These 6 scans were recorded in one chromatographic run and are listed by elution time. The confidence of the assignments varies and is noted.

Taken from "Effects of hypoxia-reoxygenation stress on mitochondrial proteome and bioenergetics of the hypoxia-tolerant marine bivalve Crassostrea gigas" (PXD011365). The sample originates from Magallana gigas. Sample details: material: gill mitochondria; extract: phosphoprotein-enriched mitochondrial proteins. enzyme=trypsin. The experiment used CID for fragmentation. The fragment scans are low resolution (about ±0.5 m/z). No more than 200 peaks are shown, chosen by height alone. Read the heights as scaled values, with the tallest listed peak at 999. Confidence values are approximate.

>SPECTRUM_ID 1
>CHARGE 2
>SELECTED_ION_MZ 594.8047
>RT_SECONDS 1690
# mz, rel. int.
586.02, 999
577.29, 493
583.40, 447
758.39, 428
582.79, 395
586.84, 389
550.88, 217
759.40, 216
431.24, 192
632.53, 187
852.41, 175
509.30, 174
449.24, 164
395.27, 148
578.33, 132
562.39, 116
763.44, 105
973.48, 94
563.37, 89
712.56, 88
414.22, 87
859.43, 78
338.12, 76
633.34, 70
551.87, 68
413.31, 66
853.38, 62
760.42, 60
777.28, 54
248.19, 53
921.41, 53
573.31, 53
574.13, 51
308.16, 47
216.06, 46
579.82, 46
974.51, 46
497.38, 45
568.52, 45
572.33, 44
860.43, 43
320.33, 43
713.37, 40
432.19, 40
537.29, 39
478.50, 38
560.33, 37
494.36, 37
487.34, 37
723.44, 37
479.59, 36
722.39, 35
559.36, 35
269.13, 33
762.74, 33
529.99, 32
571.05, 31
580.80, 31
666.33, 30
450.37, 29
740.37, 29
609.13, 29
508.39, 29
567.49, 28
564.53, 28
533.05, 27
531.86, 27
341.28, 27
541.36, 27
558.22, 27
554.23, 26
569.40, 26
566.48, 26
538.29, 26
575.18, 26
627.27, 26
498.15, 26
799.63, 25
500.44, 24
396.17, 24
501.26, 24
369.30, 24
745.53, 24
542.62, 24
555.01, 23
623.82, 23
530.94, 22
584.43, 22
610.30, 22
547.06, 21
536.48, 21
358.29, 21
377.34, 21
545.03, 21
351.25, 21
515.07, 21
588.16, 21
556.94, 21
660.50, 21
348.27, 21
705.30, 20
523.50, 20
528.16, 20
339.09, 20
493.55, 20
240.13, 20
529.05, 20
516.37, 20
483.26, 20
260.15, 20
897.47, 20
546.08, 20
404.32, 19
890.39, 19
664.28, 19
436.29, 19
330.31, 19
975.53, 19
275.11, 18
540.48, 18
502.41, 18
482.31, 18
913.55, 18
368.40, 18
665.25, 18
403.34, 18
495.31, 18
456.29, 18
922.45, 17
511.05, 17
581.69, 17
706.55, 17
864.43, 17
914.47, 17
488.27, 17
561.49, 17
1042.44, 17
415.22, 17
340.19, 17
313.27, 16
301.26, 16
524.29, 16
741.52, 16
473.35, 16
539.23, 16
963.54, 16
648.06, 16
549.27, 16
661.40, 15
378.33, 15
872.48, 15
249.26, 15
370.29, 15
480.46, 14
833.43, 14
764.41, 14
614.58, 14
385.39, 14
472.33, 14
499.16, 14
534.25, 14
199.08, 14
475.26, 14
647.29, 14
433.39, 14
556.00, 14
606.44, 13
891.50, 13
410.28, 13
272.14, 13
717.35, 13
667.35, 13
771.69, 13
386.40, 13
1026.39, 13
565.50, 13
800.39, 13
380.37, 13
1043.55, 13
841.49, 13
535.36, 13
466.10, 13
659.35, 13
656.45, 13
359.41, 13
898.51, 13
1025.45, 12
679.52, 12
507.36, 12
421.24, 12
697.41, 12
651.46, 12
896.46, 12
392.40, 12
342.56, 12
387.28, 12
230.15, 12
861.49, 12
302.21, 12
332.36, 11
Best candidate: TNNTPVLC[+71.0371]QK
Chance of being right: 50%
Alternative assignments: none close
Peak annotations:
y3 +C[+71.0371]QK: 449.24
y4 +L: 562.39
y6 +PV: 758.39
y7 +T: 859.43
y8 +N: 973.48
b2 +TN: 216.06
b5 +NTP: 528.16
b6 +V: 627.27
b4-NH3: 414.22
b7-H2O: 722.39
b7-NH3: 723.44
b4 or y3-H2O: 431.24
prec-H2O^2+: 586.02
b4-NH3 M+1: 415.22
y3 M+1: 450.37
y6 M+1: 759.40
y7 M+1: 860.43
y8 M+1: 974.51

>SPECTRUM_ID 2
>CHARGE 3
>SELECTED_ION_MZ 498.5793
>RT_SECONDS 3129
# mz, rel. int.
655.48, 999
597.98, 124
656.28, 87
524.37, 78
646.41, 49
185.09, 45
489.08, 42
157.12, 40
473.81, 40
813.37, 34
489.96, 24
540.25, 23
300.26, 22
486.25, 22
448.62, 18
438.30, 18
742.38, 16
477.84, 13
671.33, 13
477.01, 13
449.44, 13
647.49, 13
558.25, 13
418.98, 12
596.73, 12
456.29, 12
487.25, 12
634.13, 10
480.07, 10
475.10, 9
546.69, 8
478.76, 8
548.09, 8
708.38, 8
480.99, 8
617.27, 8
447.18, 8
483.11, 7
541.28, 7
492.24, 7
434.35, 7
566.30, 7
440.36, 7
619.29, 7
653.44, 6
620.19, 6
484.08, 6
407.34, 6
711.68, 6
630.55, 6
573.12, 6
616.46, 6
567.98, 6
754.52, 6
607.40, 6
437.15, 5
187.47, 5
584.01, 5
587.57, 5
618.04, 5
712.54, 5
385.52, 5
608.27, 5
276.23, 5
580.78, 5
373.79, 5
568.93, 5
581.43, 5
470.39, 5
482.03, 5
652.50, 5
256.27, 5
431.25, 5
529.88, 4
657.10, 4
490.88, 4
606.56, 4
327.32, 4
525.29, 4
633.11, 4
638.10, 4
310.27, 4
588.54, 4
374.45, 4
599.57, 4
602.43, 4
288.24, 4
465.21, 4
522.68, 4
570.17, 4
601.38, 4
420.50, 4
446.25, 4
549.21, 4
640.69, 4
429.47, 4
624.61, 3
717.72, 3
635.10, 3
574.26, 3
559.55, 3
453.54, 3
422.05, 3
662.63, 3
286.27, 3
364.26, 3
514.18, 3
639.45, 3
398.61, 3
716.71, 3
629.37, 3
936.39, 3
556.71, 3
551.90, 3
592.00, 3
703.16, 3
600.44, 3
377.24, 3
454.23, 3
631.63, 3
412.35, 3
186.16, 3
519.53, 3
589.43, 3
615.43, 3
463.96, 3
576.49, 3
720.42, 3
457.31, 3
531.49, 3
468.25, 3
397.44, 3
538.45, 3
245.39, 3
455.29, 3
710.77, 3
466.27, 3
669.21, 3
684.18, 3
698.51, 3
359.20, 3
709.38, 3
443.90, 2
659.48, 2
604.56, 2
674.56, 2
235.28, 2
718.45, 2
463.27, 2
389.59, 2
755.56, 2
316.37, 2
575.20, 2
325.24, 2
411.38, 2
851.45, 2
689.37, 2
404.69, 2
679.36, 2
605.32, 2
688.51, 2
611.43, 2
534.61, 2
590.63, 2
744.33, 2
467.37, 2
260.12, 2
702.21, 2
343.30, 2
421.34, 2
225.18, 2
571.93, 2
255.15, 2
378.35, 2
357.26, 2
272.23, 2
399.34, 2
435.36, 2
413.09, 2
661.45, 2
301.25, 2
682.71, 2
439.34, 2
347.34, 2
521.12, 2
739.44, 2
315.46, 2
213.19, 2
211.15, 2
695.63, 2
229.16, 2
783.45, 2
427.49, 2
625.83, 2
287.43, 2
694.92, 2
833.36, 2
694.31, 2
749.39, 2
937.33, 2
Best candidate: AIDFTAEQEN[+0.9840]AKR
Chance of being right: 85%
Alternative assignments: AIDFTAEQ[+0.9840]ENAKR (confidence 10%)
Monoisotopic mass: 1492.7158 Da
Explained intensity: 57%
Protein: Uncharacterized protein (CGI_10010434, K1QE43)
Protein's organism: Magallana gigas
Peak annotations for the leading candidate:
y4: 489.08
y8^2+: 473.81
y9^2+ +T: 524.37
y10^2+ +F: 597.98
y11^2+ +D: 655.48
b2 +AI: 185.09
b3 +D: 300.26
y11-H2O^2+: 646.41

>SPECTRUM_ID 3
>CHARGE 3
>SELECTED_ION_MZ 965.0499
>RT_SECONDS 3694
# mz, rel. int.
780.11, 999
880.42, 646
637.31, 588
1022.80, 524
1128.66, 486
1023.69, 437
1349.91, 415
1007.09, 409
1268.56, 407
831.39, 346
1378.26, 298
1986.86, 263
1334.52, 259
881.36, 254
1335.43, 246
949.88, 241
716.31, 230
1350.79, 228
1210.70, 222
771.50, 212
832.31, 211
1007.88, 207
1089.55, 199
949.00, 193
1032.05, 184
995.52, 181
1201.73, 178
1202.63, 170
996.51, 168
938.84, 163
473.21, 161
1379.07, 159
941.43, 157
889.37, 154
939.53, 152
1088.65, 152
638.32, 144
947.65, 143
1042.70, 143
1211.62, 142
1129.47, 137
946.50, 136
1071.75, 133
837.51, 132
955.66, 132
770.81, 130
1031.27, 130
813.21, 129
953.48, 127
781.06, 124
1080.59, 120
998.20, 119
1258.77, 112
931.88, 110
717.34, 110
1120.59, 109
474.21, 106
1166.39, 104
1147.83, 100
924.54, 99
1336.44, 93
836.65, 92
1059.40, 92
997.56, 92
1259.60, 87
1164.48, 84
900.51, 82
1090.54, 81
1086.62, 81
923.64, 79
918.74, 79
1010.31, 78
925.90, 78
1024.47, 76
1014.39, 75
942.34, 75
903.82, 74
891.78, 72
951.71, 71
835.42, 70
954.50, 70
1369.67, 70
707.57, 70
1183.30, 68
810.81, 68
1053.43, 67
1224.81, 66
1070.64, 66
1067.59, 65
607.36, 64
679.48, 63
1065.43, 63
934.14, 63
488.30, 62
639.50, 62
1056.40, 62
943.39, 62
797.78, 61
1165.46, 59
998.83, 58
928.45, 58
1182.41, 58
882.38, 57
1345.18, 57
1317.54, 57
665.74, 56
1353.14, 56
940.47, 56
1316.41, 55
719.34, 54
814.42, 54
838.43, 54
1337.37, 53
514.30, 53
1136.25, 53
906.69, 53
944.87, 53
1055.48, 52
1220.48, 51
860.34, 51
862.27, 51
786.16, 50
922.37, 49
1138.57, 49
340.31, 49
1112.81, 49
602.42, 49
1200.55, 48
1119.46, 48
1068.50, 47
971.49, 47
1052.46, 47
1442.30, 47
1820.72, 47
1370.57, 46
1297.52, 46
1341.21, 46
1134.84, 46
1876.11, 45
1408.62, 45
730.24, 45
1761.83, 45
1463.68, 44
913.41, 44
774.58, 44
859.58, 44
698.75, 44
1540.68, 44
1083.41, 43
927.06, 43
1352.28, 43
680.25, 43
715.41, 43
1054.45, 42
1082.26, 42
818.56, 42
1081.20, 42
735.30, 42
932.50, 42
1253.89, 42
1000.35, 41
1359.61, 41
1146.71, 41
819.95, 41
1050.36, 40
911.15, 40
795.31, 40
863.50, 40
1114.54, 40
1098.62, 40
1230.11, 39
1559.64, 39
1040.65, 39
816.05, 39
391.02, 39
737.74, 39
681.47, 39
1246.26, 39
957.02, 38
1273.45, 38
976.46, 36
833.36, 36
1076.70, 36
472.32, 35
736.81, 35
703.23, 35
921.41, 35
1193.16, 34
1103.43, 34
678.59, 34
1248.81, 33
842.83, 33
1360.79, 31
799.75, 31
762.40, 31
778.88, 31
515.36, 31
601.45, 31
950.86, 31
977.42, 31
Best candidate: HGYDQDDQ[+0.9840]PYDERYDDGADAYNNR
Chance of being right: 50%
Alternative assignments: HGYDQDDQPYDERYDDGADAYNNR isolated at M+1 (confidence 30%); HGYDQ[+0.9840]DDQPYDERYDDGADAYNNR (confidence 5%)
Peak annotations for the leading candidate:
y5: 637.31
y8 +GAD: 880.42
y9 +D: 995.52
y11 +YD: 1273.45
y13^2+ +ER: 780.11
y14^2+ +D: 837.51
y17^2+ +Q[+0.9840]PY: 1032.05
y18^2+ +D: 1089.55
y21^2+ +DQD: 1268.56
y22^2+ +Y: 1349.91
y22^3+: 900.51
b4: 473.21
b6 +QD: 716.31
b7 +D: 831.39
b10 +Q[+0.9840]PY: 1220.48
b13^2+ +DER: 810.81
b15^2+ +YD: 949.88
b16^2+ +D: 1007.09
b18^2+ +GA: 1071.75
b19^2+ +D: 1128.66
b20^2+ +A: 1164.48
y18-H2O^2+: 1080.59
b7-H2O: 813.21
y13-H2O^2+ or b20-H2O^3+: 770.81
y5 M+1: 638.32
b6 M+1: 717.34
b7 M+1: 832.31
y8 M+1: 881.36

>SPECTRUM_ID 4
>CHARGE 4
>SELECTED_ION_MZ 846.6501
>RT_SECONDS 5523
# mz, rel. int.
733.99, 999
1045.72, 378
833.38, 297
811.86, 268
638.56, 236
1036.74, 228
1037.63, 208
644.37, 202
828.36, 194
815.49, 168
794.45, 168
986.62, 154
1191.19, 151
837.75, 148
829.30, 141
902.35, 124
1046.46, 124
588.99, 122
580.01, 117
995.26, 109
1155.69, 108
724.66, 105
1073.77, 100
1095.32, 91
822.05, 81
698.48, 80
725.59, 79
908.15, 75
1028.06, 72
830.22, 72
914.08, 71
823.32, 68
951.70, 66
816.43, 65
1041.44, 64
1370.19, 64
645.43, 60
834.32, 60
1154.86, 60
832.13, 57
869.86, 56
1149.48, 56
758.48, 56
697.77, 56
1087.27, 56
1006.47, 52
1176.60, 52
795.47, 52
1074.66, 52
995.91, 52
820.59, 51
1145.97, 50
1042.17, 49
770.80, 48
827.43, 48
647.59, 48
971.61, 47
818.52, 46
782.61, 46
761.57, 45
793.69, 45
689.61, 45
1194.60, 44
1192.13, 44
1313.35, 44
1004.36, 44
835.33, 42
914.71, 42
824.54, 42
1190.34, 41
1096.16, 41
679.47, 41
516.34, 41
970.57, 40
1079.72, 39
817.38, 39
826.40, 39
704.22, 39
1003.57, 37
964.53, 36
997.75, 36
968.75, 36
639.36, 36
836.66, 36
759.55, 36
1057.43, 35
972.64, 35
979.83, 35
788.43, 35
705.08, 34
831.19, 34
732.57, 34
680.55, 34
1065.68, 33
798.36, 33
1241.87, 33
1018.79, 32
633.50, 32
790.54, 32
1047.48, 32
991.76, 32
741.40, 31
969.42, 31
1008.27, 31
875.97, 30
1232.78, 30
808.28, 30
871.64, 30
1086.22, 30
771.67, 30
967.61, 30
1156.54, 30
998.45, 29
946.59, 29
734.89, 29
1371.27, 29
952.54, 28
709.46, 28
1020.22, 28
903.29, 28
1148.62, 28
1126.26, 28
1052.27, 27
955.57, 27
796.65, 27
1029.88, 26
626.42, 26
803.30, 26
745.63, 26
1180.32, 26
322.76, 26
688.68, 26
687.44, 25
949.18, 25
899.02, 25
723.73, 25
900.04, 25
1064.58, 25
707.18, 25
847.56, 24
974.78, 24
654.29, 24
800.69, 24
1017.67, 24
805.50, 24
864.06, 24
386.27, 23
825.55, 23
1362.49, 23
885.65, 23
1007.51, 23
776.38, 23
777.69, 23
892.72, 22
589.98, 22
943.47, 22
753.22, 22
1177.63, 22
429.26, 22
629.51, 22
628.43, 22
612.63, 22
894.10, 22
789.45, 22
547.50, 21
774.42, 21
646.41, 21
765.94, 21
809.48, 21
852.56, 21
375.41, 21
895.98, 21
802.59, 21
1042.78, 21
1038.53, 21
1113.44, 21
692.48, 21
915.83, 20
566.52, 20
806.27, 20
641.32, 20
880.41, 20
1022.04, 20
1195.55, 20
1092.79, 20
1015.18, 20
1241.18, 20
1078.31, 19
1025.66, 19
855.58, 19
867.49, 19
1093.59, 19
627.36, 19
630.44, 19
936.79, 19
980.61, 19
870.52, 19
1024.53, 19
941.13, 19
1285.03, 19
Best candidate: RFVIYDPDSTVTSDDSHPLYATSGNPTANNK isolated at M+1
Chance of being right: 98%
Alternative assignments: none close
Monoisotopic mass: 3381.5749 Da
Explained intensity: 18%
Protein: Receptor protein-tyrosine kinase (A0A8W8M852)
Protein's organism: Magallana gigas
Peak annotations:
y6: 644.37
y8 +GN: 815.49
y19^2+: 995.26
y20^2+ +T: 1045.72
y21^2+ +V: 1095.32
b4: 516.34
b5 +Y: 679.47
b6 +D: 794.45
b10: 1194.60
b19^2+: 1073.77
y20-H2O^2+: 1036.74
y14^2+ or y21-H2O^3+: 724.66
y9 or y26^3+: 902.35
y6 M+1: 645.43
b6 M+1: 795.47
y8 M+1: 816.43
b10 M+1: 1195.55

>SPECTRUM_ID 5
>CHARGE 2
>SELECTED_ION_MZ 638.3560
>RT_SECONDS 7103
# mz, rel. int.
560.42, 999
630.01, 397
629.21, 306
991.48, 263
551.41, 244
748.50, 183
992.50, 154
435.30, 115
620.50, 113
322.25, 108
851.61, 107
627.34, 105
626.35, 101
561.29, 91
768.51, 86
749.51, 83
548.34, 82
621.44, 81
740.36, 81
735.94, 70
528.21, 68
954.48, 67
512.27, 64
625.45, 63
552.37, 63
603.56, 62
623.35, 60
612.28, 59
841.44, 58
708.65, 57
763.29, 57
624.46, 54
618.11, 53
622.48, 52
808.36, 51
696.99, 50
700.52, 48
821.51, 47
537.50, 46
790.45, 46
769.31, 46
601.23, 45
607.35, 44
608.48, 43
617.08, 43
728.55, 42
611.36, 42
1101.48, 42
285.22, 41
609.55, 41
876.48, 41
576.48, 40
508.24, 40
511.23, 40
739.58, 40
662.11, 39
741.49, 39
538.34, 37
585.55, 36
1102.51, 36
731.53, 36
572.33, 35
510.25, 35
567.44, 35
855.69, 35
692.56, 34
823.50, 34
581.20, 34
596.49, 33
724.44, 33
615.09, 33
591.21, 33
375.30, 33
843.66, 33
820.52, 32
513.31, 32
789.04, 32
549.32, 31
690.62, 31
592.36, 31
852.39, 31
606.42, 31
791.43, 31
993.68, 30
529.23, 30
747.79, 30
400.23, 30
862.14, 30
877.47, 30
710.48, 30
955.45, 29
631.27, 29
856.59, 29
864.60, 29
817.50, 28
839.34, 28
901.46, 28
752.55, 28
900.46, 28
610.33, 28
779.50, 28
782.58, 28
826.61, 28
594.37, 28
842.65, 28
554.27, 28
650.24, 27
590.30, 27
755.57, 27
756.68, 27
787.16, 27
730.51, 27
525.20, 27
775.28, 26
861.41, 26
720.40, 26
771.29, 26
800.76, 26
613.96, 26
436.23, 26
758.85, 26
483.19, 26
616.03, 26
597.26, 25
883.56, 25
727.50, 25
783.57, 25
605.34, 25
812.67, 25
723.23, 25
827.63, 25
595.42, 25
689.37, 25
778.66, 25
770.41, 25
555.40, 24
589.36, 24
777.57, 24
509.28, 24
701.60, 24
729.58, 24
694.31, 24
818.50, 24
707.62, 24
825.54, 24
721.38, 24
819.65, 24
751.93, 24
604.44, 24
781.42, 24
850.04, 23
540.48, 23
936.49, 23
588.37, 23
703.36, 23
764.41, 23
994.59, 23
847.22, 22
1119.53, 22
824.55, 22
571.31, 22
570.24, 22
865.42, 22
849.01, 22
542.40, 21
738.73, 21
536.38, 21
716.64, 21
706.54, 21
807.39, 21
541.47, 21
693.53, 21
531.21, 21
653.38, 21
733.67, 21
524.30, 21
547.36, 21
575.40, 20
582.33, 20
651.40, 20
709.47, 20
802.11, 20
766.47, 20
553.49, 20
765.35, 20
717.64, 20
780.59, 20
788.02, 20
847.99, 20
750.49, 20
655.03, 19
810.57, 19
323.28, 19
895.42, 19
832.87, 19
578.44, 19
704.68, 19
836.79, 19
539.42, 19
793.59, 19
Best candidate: GVQN[+0.9840]QLSLLFR
Chance of being right: 95%
Alternative assignments: GVQNQ[+0.9840]LSLLFR (confidence 5%)
Monoisotopic mass: 1274.6983 Da
Explained intensity: 33%
Peak annotations for the leading candidate:
y2 +FR: 322.25
y3 +L: 435.30
y4 +L: 548.34
y6 +LS: 748.50
y7 +Q: 876.48
y8 +N[+0.9840]: 991.48
y9^2+ +Q: 560.42
b3 +GVQ: 285.22
b4 +N[+0.9840]: 400.23
b5 +Q: 528.21
b8 +LSL: 841.44
b9 +L: 954.48
y9-H2O^2+: 551.41
b5-H2O: 510.25
b6-H2O: 623.35
b9-H2O: 936.49
prec-H2O^2+: 629.21
y3 M+1: 436.23
b5 M+1: 529.23
y4 M+1: 549.32
y6 M+1: 749.51
b9 M+1: 955.45
y8 M+1: 992.50

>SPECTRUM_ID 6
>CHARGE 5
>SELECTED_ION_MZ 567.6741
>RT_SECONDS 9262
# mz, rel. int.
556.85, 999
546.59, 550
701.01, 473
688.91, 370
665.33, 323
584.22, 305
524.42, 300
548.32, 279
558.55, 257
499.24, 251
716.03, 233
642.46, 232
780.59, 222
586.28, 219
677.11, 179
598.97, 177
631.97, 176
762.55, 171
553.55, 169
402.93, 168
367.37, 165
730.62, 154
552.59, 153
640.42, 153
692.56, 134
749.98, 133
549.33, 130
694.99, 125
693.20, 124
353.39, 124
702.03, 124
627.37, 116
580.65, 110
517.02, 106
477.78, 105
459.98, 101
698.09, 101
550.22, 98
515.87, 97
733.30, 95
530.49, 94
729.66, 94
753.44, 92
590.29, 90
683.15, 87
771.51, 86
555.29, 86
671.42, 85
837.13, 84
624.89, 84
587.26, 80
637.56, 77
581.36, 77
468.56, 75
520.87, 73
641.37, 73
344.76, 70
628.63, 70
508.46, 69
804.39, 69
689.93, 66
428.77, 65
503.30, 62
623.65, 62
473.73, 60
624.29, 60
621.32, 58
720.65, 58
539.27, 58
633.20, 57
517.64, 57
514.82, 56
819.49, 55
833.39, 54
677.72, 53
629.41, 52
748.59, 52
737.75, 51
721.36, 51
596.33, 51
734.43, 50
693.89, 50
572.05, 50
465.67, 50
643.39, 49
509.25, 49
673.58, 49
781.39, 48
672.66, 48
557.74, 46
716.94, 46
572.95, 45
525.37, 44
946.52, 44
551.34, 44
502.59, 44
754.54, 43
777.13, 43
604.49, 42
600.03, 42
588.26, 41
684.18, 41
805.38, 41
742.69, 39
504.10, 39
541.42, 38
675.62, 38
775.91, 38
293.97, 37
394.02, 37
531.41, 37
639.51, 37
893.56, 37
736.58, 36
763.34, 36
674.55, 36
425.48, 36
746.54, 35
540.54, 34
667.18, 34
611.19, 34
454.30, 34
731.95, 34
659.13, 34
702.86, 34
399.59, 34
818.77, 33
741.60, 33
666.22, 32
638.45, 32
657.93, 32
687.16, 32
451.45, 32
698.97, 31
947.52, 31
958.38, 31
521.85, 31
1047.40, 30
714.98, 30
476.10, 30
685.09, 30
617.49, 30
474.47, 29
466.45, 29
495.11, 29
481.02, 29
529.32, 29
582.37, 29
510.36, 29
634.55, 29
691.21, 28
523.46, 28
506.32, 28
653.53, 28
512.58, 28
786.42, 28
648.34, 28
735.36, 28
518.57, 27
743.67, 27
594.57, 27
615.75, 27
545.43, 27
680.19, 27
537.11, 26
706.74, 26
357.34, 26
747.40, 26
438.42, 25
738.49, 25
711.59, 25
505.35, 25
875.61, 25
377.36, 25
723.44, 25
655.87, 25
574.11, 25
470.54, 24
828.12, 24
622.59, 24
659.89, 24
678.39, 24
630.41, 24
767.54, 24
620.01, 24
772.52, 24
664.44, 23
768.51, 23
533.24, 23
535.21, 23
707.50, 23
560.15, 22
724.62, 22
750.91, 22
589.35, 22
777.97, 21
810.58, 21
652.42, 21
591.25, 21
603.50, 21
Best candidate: KIDNDFANELIEFSTGYEHGEYIK isolated at M+2
Chance of being right: 95%
Alternative assignments: none close
Monoisotopic mass: 2831.3290 Da
Explained intensity: 22%
Peak annotations:
y9^2+: 548.32
y10^2+ +T: 598.97
y11^2+ +S: 642.46
y12^2+ +F: 716.03
y12^3+: 477.78
y13^2+ +E: 780.59
y14^2+ +I: 837.13
y14^3+: 558.55
y18^3+: 701.01
y19^3+ +F: 749.98
b5: 586.28
b6 +F: 733.30
b6^2+: 367.37
b7^2+ +A: 402.93
b8^2+ +N: 459.98
b9^2+ +E: 524.42
b5 M+1: 587.26
b6 M+1: 734.43